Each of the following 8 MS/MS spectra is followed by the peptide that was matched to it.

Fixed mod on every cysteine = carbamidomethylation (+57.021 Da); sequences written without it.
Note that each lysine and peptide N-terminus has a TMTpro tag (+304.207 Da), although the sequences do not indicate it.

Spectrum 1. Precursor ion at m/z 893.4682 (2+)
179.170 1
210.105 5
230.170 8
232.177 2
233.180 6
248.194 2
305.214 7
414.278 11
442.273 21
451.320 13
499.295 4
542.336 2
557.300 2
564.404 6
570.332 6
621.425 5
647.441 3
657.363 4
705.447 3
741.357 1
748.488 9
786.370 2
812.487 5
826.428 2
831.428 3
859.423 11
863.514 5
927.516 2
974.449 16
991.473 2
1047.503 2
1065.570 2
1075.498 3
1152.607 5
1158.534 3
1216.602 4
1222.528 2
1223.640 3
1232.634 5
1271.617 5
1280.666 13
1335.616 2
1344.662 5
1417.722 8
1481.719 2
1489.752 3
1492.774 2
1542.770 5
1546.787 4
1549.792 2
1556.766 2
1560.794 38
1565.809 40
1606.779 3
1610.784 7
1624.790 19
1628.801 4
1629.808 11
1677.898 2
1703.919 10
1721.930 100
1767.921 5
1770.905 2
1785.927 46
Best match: HGASSDDTM(ox)LK, 0.99
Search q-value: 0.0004
Protein match: Ubiquitin carboxyl-terminal hydrolase (UCHL1, A0A9F5MSV6)
Order not shown by the fragments: S5-D6
Annotated peaks: 305.21 = whole tag, 414.28 = a1, 442.27 = b1, 451.32 = y1, 499.30 = b2, 542.34 = a3, 564.40 = y2, 570.33 = b3, 647.44 = y3-CH4SO, 657.36 = b4, 748.49 = y4-CH4SO, 812.49 = y4, 831.43 = a6, 859.42 = b6, 863.51 = y5-CH4SO, 927.52 = y5, 974.45 = b7, 1047.50 = a8, 1065.57 = y7-CH4SO, 1075.50 = b8, 1152.61 = y8-CH4SO, 1158.53 = b9-CH4SO, 1216.60 = y8, 1222.53 = b9, 1223.64 = y9-CH4SO, 1271.62 = b10-CH4SO, 1280.67 = y10-CH4SO, 1335.62 = b10, 1344.66 = y10, 1785.93 = p

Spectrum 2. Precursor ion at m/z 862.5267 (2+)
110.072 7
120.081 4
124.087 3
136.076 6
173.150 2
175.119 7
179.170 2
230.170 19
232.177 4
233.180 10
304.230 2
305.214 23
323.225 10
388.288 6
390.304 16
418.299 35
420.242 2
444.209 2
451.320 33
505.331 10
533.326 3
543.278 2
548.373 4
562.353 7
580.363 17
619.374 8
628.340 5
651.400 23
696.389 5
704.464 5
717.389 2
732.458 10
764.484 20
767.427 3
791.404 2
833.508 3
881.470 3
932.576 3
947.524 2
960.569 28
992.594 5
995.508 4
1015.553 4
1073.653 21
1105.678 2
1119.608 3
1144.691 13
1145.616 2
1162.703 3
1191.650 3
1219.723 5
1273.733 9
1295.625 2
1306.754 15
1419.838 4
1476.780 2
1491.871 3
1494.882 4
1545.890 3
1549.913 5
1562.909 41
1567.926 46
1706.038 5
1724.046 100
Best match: ISGGLEVLAEK, 0.99
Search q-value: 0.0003
Order not shown by the fragments: E6-V7
Annotated peaks: 305.21 = whole tag, 390.30 = a1, 418.30 = b1, 451.32 = y1, 505.33 = b2, 562.35 = b3, 580.36 = y2, 619.37 = b4, 651.40 = y3, 704.46 = a5, 732.46 = b5, 764.48 = y4, 932.58 = a7, 960.57 = b7, 992.59 = y6, 1073.65 = b8, 1105.68 = y7, 1144.69 = b9, 1162.70 = y8, 1219.72 = y9, 1273.73 = b10, 1306.75 = y10, 1724.05 = p

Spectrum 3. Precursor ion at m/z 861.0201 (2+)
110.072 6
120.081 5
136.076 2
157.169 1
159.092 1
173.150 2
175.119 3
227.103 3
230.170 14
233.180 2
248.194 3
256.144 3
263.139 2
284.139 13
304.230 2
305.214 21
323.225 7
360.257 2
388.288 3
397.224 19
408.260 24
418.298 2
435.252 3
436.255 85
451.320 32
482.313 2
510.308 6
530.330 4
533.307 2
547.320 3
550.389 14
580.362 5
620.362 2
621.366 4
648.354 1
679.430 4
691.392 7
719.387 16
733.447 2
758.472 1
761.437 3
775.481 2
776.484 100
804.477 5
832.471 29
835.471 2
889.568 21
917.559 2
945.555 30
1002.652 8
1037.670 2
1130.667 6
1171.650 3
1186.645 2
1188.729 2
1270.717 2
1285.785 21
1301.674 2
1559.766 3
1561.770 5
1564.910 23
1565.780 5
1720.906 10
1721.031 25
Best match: MPWLLPEVK, 0.99
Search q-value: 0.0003
Protein match: Serine/threonine-protein kinase SBK2-like (LOC103057682, A0A9F2WBL7)
Order not shown by the fragments: none
Annotated peaks: 159.09 = immonium W, 227.10 = internal-PE, 256.14 = internal-PW-CO, 284.14 = internal-PW, 305.21 = whole tag, 397.22 = internal-PWL, 408.26 = a1, 436.26 = b1, 451.32 = y1, 510.31 = internal-PWLL, 533.31 = b2, 550.39 = y2, 679.43 = y3, 691.39 = a3, 719.39 = b3, 758.47 = y4-H2O, 776.48 = y4, 804.48 = a4, 832.47 = b4, 889.57 = y5, 917.56 = a5, 945.56 = b5, 1002.65 = y6, 1171.65 = b7, 1188.73 = y7, 1270.72 = b8, 1285.79 = y8, 1721.03 = p

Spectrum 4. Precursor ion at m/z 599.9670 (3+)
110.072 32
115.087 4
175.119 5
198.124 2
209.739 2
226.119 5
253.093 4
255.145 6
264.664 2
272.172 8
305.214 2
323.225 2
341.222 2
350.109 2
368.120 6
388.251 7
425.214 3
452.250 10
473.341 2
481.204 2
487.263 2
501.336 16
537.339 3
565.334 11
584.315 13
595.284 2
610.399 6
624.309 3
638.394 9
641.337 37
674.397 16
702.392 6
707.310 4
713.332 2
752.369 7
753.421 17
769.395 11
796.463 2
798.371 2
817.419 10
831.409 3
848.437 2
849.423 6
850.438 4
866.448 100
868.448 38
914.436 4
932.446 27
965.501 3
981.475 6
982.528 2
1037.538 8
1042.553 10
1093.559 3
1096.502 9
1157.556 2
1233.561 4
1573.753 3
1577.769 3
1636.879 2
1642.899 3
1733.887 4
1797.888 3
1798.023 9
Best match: M(ox)LHDDPQGPSQPR, 0.99
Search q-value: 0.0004
Protein match: PDZ and LIM domain protein 3 (PDLIM3, A0A9F5MWL2)
Order not shown by the fragments: S10-Q11
Annotated peaks: 110.07 = immonium H, 175.12 = y1, 198.12 = internal-PQ-CO, 226.12 = internal-PQ, 253.09 = internal-HD, 255.15 = y2-NH3, 272.17 = y2, 305.21 = whole tag, 368.12 = internal-HDD, 425.21 = y8-NH3++, 452.25 = b1, 481.20 = internal-LHDD, 487.26 = y4, 501.34 = b2-CH4SO, 537.34 = a2, 565.33 = b2, 584.32 = y5, 595.28 = internal-PQGPSQ, 624.31 = y6-NH3, 638.39 = b3-CH4SO, 641.34 = y6, 674.40 = a3, 702.39 = b3, 752.37 = y7-NH3, 753.42 = b4-CH4SO, 769.40 = y7, 817.42 = b4, 848.44 = y8-H2O, 849.42 = y8-NH3, 866.45 = y8, 868.45 = b5-CH4SO, 914.44 = b5-H2O, 932.45 = b5, 965.50 = b6-CH4SO, 981.48 = y9, 1093.56 = b7-CH4SO, 1096.50 = y10, 1157.56 = b7, 1233.56 = y11, 1797.89 = p

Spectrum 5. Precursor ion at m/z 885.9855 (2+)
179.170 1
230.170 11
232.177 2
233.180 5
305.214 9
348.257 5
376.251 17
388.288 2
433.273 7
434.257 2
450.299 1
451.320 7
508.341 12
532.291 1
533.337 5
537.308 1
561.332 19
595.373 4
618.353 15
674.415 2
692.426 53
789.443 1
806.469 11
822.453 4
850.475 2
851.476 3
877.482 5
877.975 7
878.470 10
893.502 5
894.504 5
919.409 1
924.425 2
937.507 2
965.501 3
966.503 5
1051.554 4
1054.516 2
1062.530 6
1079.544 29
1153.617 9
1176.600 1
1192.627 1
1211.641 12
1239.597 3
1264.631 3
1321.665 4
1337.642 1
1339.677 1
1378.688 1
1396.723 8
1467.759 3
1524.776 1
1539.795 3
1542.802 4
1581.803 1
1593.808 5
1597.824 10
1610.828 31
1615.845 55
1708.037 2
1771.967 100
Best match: AGQGPYSNPSGK, 0.99
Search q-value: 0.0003
Protein match: non-specific serine/threonine protein kinase (SPEG, A0A9F5IYB1)
Order not shown by the fragments: P5-Y6
Annotated peaks: 305.21 = whole tag, 348.26 = a1, 376.25 = b1, 433.27 = b2, 451.32 = y1, 508.34 = y2, 533.34 = a3, 561.33 = b3, 595.37 = y3, 618.35 = b4, 674.42 = y4-H2O, 692.43 = y4, 789.44 = y5-NH3, 806.47 = y5, 850.48 = a6, 878.47 = b6, 893.50 = y6, 937.51 = a7, 965.50 = b7, 1051.55 = a8, 1079.54 = b8, 1153.62 = y8, 1176.60 = b9, 1192.63 = y9-H2O, 1321.67 = y10-NH3, 1378.69 = y11-NH3

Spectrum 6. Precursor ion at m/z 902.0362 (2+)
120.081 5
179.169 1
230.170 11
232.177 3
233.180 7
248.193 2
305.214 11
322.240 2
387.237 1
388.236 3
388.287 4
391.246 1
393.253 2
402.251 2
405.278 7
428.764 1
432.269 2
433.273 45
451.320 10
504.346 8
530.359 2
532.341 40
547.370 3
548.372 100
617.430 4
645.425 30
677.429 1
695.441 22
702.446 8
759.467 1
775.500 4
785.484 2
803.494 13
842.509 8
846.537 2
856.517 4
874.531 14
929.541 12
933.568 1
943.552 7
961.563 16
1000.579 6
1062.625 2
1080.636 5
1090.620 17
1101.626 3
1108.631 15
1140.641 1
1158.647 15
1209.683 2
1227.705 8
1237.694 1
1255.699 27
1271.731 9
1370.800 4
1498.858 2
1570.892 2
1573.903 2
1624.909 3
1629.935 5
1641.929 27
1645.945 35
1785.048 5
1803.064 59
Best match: QVIGTASFFPK, 0.99
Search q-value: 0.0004
Protein match: Four and a half LIM domains protein 1 (FHL1, A0A9F2NR56)
Order not shown by the fragments: none
Annotated peaks: 120.08 = immonium F, 305.21 = whole tag, 405.28 = a1, 433.27 = b1, 451.32 = y1, 504.35 = a2, 530.36 = y2-H2O, 532.34 = b2, 548.37 = y2, 617.43 = a3, 645.43 = b3, 677.43 = y3-H2O, 695.44 = y3, 702.45 = b4, 775.50 = a5, 785.48 = b5-H2O, 803.49 = b5, 842.51 = y4, 846.54 = a6, 856.52 = b6-H2O, 874.53 = b6, 929.54 = y5, 933.57 = a7, 943.55 = b7-H2O, 961.56 = b7, 1000.58 = y6, 1080.64 = a8, 1090.62 = b8-H2O, 1101.63 = y7, 1108.63 = b8, 1140.64 = y8-H2O, 1158.65 = y8, 1227.71 = a9, 1237.69 = b9-H2O, 1255.70 = b9, 1271.73 = y9, 1370.80 = y10, 1803.06 = p

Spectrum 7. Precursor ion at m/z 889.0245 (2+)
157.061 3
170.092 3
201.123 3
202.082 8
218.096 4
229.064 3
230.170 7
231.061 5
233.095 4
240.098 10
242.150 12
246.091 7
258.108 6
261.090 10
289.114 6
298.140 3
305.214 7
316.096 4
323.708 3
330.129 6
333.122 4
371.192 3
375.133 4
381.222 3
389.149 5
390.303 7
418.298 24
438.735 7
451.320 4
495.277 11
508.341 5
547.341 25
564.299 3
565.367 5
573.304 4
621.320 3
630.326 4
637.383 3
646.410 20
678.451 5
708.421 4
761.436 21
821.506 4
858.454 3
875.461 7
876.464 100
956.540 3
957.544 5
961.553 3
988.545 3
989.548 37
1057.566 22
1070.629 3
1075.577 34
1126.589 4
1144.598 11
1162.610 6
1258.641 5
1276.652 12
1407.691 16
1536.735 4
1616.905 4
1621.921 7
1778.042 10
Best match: LFLYDIAEGK, 0.90
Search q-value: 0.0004
Protein match: Serine/threonine-protein kinase MRCK alpha (CDC42BPA, A0A9F2QZI7)
Order not shown by the fragments: Y4-D5
Annotated peaks: 305.21 = whole tag, 390.30 = a1, 418.30 = b1, 451.32 = y1, 508.34 = y2, 565.37 = b2, 637.38 = y3, 678.45 = b3, 708.42 = y4, 821.51 = y5, 956.54 = b5

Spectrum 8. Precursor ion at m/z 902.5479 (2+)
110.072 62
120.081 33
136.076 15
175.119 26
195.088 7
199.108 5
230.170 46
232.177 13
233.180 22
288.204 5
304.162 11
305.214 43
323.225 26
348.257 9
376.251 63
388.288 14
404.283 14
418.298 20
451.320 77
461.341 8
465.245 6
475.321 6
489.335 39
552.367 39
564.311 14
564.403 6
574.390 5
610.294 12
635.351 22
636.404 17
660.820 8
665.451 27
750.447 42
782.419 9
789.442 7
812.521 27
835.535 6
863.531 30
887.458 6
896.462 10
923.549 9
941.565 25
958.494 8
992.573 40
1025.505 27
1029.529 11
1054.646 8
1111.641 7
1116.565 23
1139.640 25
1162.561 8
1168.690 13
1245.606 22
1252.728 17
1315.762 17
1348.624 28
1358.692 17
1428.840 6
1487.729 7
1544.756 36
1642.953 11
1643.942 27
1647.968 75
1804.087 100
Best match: AIFNIEFLTK, 0.99
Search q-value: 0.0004
Protein match: FAST kinase domain-containing protein 1, mitochondrial (FASTKD1, A0A9F5J1I4)
Order not shown by the fragments: none
Annotated peaks: 120.08 = immonium F, 305.21 = whole tag, 348.26 = a1, 376.25 = b1, 451.32 = y1, 461.34 = a2, 489.34 = b2, 552.37 = y2, 636.40 = b3, 665.45 = y3, 750.45 = b4, 812.52 = y4, 835.54 = a5, 863.53 = b5, 923.55 = y5-H2O, 941.57 = y5, 992.57 = b6, 1054.65 = y6, 1111.64 = a7, 1139.64 = b7, 1168.69 = y7, 1252.73 = b8, 1315.76 = y8, 1428.84 = y9, 1804.09 = p

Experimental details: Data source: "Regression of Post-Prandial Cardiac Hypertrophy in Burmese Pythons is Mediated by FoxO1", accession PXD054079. Origin (species): Python bivittatus. The digestion used trypsin. MS instrument: Q Exactive HF-X. The software merged each recognised isotope cluster into one peak at charge 1.